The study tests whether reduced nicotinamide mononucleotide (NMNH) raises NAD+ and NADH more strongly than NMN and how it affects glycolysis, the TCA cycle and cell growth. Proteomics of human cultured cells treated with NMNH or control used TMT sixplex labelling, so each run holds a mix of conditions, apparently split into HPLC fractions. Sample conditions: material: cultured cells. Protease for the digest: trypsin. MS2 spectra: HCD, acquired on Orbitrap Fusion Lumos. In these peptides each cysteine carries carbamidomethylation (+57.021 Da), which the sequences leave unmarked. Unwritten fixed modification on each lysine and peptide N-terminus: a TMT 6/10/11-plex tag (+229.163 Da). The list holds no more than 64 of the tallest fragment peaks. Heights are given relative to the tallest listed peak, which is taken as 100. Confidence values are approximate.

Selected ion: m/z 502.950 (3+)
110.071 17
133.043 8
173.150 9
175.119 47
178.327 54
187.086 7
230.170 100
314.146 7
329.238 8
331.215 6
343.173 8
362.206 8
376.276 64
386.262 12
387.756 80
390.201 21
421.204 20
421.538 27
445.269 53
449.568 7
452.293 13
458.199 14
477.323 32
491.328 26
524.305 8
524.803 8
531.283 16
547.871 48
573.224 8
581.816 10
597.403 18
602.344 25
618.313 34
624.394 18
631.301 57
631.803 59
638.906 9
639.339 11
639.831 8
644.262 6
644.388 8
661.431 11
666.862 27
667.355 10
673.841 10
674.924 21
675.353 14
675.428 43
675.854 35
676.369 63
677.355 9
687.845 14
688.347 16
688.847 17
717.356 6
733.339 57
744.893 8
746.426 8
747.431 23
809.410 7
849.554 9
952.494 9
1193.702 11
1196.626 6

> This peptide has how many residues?
8 amino acid residues.

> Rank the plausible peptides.
CLDDLKER
Probability: 99%
Runners-up: n/a

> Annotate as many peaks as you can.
[(175.12, "y1"), (331.22, "y3^2"), (387.76, "y4^2"), (445.27, "y5^2"), (390.20, "b1"), (618.31, "b3"), (733.34, "b4"), (602.34, "b6^2"), (666.86, "b7^2"), (644.39, "y3-NH3"), (362.21, "a1"), (133.04, "imm(C(cam))"), (230.17, "cleaved tag")]

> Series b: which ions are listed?
b1, b3, b4, b6 and b7.

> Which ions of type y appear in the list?
y1, y3, y4 and y5.

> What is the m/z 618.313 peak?
Ion b3 is the peak at m/z 618.313: the first 3 residues (CLD), charge 1+.

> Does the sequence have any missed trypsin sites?
1 skipped, after K6.